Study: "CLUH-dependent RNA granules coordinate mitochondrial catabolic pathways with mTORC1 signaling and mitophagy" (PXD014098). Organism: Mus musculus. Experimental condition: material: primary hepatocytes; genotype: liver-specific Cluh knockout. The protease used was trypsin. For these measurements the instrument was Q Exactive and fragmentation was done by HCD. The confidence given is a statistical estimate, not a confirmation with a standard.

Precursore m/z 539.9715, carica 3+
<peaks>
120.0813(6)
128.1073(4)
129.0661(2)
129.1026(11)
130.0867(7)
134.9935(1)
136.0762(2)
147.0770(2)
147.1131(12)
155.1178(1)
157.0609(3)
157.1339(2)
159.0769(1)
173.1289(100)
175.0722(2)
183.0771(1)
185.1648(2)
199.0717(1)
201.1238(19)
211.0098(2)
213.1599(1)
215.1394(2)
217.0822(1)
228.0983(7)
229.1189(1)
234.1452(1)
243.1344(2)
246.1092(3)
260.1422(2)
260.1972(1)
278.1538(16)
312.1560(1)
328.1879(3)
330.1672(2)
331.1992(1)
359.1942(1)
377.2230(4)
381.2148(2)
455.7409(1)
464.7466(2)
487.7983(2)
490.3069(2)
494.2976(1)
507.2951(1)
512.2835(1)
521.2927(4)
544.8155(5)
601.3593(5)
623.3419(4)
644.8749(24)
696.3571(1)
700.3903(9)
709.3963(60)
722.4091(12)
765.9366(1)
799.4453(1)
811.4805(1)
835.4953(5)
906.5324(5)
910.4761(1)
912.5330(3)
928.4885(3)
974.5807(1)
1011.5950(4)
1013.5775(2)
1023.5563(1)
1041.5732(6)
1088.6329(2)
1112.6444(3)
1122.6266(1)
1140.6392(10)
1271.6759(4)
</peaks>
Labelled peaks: 129.1026 -> y1-H2O+, 130.0867 -> y1-NH3+, 147.1131 -> y1+, 173.1289 -> a2+, 185.1648 -> internal-LV-CO, 199.0717 -> internal-ES-H2O, 201.1238 -> b2+, 213.1599 -> internal-LV, 215.1394 -> internal-LE-CO, 217.0822 -> internal-ES, 243.1344 -> internal-LE, 260.1422 -> y2-H2O+, 278.1538 -> y2+, 312.1560 -> b3-H2O+, 330.1672 -> b3+, 377.2230 -> y3+, 487.7983 -> y8++, 490.3069 -> y4+, 544.8155 -> y9++, 601.3593 -> y10++, 644.8749 -> y11++, 700.3903 -> y12-H2O++, 709.3963 -> y12++, 765.9366 -> y13++, 974.5807 -> y8+, 1088.6329 -> y9+
ID: SLESINSRLQLVMK
Probability: 0.99
Modifications: none
Calculated mass: 1616.8920 Da
Precursor error: +0.4 ppm
Share of listed intensity explained: 69%
Bonds covered: 10 of 13
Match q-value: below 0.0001
Protein's organism: Mus musculus
Neutral mass: 1616.893 Da
Probable second peptide in the scan: SSAIVEIFSK, charge 2, m/z 540.80; its peaks: 175.0722 -> b2+, 234.1452 -> y2+, 246.1092 -> b3+, 359.1942 -> b4+, 381.2148 -> y3+, 494.2976 -> y4+, 623.3419 -> y5+, 722.4091 -> y6+, 835.4953 -> y7+, 906.5324 -> y8+